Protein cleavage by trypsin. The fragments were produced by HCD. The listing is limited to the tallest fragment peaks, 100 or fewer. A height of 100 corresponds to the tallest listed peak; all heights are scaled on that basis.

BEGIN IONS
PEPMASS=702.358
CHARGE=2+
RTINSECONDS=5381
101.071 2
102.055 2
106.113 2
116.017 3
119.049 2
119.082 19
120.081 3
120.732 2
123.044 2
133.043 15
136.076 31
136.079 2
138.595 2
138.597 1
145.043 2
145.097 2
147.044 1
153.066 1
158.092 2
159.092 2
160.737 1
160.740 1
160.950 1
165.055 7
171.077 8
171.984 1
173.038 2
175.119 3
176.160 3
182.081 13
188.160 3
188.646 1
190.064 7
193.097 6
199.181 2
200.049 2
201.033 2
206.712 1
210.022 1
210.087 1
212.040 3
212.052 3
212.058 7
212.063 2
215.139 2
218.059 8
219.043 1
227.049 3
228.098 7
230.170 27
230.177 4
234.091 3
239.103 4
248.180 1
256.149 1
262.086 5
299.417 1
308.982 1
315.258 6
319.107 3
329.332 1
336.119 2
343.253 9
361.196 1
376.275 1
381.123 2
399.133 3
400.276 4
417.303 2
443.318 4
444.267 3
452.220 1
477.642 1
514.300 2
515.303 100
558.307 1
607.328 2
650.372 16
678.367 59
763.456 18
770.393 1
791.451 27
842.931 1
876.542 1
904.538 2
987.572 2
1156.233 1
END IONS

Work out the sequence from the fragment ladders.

The precursor at m/z 702.358 with charge 2+ has a neutral mass of 1402.701 Da.

The y series goes from the C-terminus, and its starting value is water plus a proton (19.018):
y1 182.081: +163.063 = Y
y2 239.103: +57.022 = G
y3 399.133: +160.030 = C(+57.02)
Interval from the last y ion to the full peptide (MH+): 1004.58 = a stretch of undetermined residues

In the b series, reading runs from the N-terminus and begins at a proton (1.007):
b1 343.253: +342.246 = L/I with the terminal +229.16
b2 400.276: +57.023 = G
b3 515.303: +115.027 = D
b4 678.367: +163.064 = Y
b5 791.451: +113.084 = L/I
b6 904.538: +113.087 = L/I

Between the cleavages of b 904.538 and y 399.133, by the precursor mass: 101.04 = T

The match is (tmt)-LGDYLITC(cam)GY (calculated mass 1402.701 Da). The masses do not tell L from I, so that choice is not read from the ladders.

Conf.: 0.99
Marked peaks: 515.303 (b(3)), 678.367 (b(4)), 136.076 (imm Y), 791.451 (b(5)), 230.170 (intact tag), 763.456 (a(5)), 650.372 (a(4)), 133.043 (imm C(cam)), 182.081 (y(1)), 343.253 (b(1)), 218.059 (internal C(cam)G), 190.064 (internal C(cam)G-CO), 315.258 (a(1)), 262.086 (internal TC(cam)), 239.103 (y(2)), 400.276 (b(2)), 234.091 (internal TC(cam)-CO), 399.133 (y(3)), 319.107 (internal TC(cam)G), 987.572 (b(7)-H2O), 215.139 (internal IT), 336.119 (internal GDY), 381.123 (y(3)-H2O), 904.538 (b(6)), 876.542 (a(6))